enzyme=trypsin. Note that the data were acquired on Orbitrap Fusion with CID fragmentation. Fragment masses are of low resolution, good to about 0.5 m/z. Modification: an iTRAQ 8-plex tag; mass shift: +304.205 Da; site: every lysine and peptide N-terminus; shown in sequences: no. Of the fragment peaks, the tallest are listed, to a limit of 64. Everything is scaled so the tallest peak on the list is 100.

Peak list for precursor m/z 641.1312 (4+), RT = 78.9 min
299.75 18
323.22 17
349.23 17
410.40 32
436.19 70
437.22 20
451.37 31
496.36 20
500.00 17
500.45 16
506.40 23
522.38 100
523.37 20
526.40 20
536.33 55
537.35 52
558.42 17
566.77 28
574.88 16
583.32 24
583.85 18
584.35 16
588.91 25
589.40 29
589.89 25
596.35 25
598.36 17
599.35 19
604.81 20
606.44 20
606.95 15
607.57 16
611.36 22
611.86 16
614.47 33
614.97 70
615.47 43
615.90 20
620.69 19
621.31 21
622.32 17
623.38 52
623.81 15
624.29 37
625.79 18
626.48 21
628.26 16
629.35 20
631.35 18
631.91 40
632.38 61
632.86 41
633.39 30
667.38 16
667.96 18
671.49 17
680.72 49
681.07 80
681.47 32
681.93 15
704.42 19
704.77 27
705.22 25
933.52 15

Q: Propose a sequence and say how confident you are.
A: GVHVVKPGDTVNDIAK
Match confidence: 0.98

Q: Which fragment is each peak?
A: 299.75 is b3++; 349.23 is b4++; 451.37 is y1; 522.38 is y2; 523.37 is y2 13C; 598.36 is b3; 614.97 is b6++; 667.38 is y10++; 681.07 is b14+++

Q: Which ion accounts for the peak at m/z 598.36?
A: At m/z 598.36: b3, corresponding to the first 3 residues (GVH), charge 1+.